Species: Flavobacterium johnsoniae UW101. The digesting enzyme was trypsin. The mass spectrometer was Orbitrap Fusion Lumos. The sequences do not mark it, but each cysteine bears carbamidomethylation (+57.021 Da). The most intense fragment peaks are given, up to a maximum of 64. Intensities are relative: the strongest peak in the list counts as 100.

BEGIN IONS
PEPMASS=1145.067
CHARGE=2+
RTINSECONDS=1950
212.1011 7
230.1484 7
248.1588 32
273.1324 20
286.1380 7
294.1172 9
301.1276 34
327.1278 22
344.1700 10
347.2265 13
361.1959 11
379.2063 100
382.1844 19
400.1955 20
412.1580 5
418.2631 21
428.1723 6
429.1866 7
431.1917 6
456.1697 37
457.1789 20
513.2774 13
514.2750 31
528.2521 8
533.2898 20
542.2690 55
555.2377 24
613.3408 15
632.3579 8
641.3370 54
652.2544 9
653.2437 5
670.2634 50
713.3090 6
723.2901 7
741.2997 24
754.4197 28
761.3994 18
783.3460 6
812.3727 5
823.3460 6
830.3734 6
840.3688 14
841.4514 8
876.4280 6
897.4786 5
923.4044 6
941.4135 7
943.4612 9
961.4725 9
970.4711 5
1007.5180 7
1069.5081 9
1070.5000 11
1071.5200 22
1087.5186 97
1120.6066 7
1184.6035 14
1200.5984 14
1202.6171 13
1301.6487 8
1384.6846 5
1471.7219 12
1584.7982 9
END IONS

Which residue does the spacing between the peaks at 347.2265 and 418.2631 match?
gap=71.0366; residue=alanine (A); residue mass=71.0371

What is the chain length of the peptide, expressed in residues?
20 residues in total.

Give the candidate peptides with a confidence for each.
IQHYVLSM[+15.9949]TIPNDEVDAVTK
Confidence: 0.99

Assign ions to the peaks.
248.16,y2 +TK
347.23,y3 +V
418.26,y4 +A
533.29,y5 +D
632.36,y6 +V
761.40,y7 +E
876.43,y8 +D
1087.52,y10 +PN
1200.60,y11 +I
1301.65,y12 +T
379.21,b3 +IQH
542.27,b4 +Y
641.34,b5 +V
754.42,b6 +L
841.45,b7 +S
1202.62,b10 +M[+15.9949]TI
230.15,y2-H2O
1069.51,y10-H2O
1070.50,y10-NH3
1384.68,y13-CH4SO
1471.72,y14-CH4SO
1584.80,y15-CH4SO
361.20,b3-H2O
970.47,b8-H2O
1071.52,b9-H2O
1184.60,b10-H2O
514.28,a4
613.34,a5
212.10,int PN
273.13,int HY-CO
286.14,int VDA
301.13,int HY
327.13,int PND
400.20,int HYV
429.19,int QHY
456.17,int PNDE
513.28,int HYVL
528.25,int QHYV
555.24,int PNDEV
670.26,int PNDEVD

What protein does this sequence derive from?
SnoaL-like domain-containing protein (Fjoh_1338, A5FK93), residues 127 to 146.